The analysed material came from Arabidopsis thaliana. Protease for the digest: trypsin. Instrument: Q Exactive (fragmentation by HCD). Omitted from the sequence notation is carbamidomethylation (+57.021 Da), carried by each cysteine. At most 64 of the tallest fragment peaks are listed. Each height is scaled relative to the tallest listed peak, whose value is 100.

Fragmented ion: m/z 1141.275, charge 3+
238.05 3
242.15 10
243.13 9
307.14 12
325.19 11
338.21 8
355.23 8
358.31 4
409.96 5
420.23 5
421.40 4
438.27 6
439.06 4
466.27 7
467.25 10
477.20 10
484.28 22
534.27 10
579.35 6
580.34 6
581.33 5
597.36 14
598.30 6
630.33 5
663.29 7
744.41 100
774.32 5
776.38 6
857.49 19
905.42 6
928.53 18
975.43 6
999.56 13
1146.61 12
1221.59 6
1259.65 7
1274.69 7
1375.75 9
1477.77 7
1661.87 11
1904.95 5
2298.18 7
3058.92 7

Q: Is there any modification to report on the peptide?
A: No.

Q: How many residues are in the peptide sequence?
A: 31 residues long.

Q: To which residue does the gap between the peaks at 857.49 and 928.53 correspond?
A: The step is 71.04; alanine (A) has residue mass 71.04 and matches it.

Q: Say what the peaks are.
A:
m/z 307.14: y2
m/z 420.23: y3
m/z 534.27: y4
m/z 744.41: y6
m/z 857.49: y7
m/z 928.53: y8
m/z 999.56: y9
m/z 1274.69: y11
m/z 1375.75: y12
m/z 1661.87: y16
m/z 242.15: b2
m/z 355.23: b3
m/z 484.28: b4
m/z 597.36: b5
m/z 1259.65: b11
m/z 630.33: y5-NH3
m/z 338.21: b3-NH3
m/z 466.27: b4-H2O
m/z 467.25: b4-NH3
m/z 579.35: b5-H2O
m/z 580.34: b5-NH3
m/z 243.13: internal LE
m/z 325.19: internal PLN
m/z 438.27: internal LPLN
m/z 477.20: internal PSEY
m/z 598.30: internal PLNLC

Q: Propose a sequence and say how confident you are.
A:
1) QLLEIPSEYSVLFLQGGATTQFAALPLNLCK, probability 0.99

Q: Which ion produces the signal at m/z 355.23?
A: The peak at m/z 355.23 is the ion b3, which here means the first 3 residues (QLL), charge 1+.

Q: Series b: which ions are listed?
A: b2, b3, b4, b5 and b11.